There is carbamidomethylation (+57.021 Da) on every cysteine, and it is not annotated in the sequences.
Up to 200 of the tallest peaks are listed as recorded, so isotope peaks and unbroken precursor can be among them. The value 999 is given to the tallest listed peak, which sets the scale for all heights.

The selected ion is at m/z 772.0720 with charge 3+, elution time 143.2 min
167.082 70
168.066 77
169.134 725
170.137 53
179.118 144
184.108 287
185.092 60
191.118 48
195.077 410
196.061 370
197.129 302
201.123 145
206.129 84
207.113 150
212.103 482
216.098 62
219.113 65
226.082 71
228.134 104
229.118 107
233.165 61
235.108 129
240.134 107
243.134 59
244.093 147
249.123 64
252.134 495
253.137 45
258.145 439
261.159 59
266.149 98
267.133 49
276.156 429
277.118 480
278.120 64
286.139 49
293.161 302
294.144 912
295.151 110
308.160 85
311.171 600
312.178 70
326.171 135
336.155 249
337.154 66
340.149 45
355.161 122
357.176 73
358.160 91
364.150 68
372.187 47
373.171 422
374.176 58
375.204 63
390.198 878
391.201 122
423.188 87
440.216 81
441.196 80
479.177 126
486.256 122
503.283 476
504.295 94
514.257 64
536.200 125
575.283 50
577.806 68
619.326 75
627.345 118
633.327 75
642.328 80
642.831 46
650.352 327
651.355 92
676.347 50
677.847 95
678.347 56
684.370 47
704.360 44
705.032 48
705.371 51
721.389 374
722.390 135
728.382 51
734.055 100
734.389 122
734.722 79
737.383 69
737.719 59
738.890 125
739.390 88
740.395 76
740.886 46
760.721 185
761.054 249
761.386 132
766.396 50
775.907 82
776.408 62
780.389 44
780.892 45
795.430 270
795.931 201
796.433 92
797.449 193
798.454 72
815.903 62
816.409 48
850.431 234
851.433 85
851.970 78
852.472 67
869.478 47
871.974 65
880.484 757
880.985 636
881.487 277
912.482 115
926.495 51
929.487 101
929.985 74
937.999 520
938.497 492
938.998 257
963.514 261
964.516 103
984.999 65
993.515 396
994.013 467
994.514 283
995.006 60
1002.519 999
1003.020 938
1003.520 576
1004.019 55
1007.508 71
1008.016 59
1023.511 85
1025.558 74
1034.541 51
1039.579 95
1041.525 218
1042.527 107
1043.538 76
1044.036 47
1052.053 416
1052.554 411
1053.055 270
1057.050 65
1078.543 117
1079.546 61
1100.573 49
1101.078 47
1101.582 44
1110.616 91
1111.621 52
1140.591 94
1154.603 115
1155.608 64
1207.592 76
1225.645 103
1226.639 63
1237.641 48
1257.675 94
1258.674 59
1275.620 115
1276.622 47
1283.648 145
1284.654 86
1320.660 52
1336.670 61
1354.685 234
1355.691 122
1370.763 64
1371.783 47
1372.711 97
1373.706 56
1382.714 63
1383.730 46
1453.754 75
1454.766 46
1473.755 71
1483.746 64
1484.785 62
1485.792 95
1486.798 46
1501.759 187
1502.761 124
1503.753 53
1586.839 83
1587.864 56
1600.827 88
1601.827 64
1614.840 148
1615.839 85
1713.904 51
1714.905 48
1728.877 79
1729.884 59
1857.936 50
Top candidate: NPVEDGILRIEDLEAFLNEK 99%
Modified residues: none; Molecular formula: C102H164N26O35; Calculated mass: 2313.1852 Da; Explained intensity: 66%; Bond coverage: 18 of 19; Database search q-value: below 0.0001
What each peak is: 169.13 PV-CO internal, 170.14 PV-CO internal M+1, 184.11 a2, 191.12 AF-CO internal, 195.08 b2-NH3, 197.13 PV internal, 201.12 VE-CO internal, 212.10 b2, 216.10 NE-CO internal, 219.11 AF internal, 226.08 NE-H2O internal, 228.13 LN internal, 229.12 VE internal, 233.17 FL-CO internal, 243.13 IE internal, 244.09 NE internal, 258.15 y2-H2O, 261.16 FL internal, 276.16 y2, 286.14 DGI internal, 293.16 b3-H2O, 294.14 b3-NH3, 295.15 b3-NH3 M+1, 308.16 PVE-H2O internal, 311.17 b3, 326.17 PVE internal, 340.15 IED-H2O internal, 357.18 LNE internal, 358.16 IED internal, 372.19 y3-H2O, 373.17 y3-NH3, 374.18 y3-NH3 M+1, 375.20 FLN internal, 390.20 y3, 391.20 y3 M+1, 423.19 b4-NH3, 440.22 b4, 441.20 PVED internal, 486.26 y4-NH3, 503.28 y4, 633.33 y5-NH3, 650.35 y5, 651.36 y5 M+1, 676.35 b12^2, 704.36 y6-NH3, 721.39 y6, 722.39 y6 M+1, 734.06 y19^3, 734.39 y19^3 M+1, 734.72 y19^3 M+2, 738.89 y12^2, 739.39 y12^2 M+1, 766.40 p-NH3^3, 795.43 y13^2, 795.93 y13^2 M+1, 796.43 y13^2 M+2, 850.43 y7, 851.43 y7 M+1, 851.97 y14^2, 852.47 y14^2 M+1, 871.97 y15-NH3^2, 880.48 y15^2, 880.99 y15^2 M+1, 881.49 y15^2 M+2, 929.49 y16-NH3^2, 929.99 y16-NH3^2 M+1, 938.00 y16^2, 938.50 y16^2 M+1, 939.00 y16^2 M+2, 963.51 y8, 964.52 y8 M+1, 993.52 y17-H2O^2, 994.01 y17-H2O^2 M+1, 994.51 y17-H2O^2 M+2, 1002.52 y17^2, 1003.02 y17^2 M+1, 1003.52 y17^2 M+2, 1004.02 y17^2 M+3, 1052.05 y18^2, 1052.55 y18^2 M+1, 1053.06 y18^2 M+2, 1078.54 y9, 1079.55 y9 M+1, 1100.57 y19^2, 1101.08 y19^2 M+1, 1101.58 y19^2 M+2, 1207.59 y10, 1320.66 y11

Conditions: Species in the dataset: Caenorhabditis elegans and Homo sapiens. The digestion used trypsin. Recorded with HCD fragmentation (instrument: Q Exactive HF).